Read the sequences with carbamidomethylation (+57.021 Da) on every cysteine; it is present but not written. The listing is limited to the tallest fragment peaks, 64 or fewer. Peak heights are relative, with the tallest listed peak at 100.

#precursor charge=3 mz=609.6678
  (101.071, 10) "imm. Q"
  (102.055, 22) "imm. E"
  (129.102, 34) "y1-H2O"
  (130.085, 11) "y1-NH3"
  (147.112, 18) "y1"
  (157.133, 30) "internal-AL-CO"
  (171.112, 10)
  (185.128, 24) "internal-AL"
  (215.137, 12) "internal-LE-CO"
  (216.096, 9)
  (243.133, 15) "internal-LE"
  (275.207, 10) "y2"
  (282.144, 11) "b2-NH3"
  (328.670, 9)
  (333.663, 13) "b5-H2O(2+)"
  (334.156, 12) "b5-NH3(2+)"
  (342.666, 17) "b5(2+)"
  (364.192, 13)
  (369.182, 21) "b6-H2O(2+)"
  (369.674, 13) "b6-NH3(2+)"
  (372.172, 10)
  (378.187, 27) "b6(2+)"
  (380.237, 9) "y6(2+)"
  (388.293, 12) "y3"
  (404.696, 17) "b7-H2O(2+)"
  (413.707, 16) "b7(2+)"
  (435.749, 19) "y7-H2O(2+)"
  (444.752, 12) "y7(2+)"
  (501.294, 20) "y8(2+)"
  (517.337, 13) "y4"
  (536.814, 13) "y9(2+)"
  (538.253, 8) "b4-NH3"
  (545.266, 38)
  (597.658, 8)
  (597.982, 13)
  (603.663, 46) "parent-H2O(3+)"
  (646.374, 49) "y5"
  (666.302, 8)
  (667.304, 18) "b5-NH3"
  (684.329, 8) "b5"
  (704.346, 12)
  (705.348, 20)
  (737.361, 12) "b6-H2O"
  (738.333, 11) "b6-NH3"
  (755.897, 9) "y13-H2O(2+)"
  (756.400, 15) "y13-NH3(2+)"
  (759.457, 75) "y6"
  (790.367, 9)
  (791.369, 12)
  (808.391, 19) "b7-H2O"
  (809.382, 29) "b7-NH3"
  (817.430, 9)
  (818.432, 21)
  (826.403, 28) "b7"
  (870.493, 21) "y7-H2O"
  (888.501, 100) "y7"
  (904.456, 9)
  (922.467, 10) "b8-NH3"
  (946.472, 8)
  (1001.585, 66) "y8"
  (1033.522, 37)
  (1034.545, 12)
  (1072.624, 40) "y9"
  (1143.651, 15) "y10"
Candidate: (+42.01)-QKQQEAALELEELKK
Confidence in the match: 0.99
PTMs: acetylation on the N-terminus | Formula: C79H135N21O28 | Share of listed intensity explained: 79% | Cleavages seen: 10 of 14 | Source protein: Caldesmon (CALD1, Q05682) | Location: 556-570 | Taxon: Homo sapiens | Order not shown by the fragments: Q1-E5

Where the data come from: Source organism: Homo sapiens. The sample was digested using trypsin. MS/MS fragmentation: HCD.